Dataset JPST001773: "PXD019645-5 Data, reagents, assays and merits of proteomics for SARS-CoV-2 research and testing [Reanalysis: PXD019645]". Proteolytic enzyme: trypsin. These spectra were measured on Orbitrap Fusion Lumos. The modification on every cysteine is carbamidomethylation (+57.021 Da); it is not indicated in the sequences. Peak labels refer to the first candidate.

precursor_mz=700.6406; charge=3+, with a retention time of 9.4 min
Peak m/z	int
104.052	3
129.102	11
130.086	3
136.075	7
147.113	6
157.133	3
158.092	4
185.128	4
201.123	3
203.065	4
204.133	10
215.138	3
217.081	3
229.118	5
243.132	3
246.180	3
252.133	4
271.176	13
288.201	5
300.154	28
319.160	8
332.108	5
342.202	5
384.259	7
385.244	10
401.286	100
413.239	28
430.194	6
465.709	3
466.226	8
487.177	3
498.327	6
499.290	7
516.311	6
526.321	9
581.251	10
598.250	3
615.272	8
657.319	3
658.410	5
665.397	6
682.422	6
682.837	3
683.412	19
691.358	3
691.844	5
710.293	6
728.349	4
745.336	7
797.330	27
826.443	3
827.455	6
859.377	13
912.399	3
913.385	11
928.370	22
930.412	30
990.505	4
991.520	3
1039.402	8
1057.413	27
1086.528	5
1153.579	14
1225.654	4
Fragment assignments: 104.052 [imm M] | 129.102 [y1-H2O] | 130.086 [y1-NH3] | 147.113 [y1] | 203.065 [b2] | 204.133 [y2] | 319.160 [y3] | 332.108 [internal-SED] | 430.194 [b8 2+] | 465.709 [b9 2+] | 466.226 [y4] | 581.251 [y5] | 710.293 [y6] | 745.336 [b7] | 797.330 [y7] | 859.377 [b8] | 912.399 [b9-H2O] | 913.385 [b9-NH3] | 928.370 [y8] | 930.412 [b9] | 1039.402 [y9-H2O] | 1057.413 [y9]
Peptide call: SDIKGEDNAIEMSEDFDGK
Probability correct: 99%
Modified residues: none; Precursor error: -0.1 ppm; Explained intensity: 38%; Residues the ladder does not order: S1-D2, I3-D7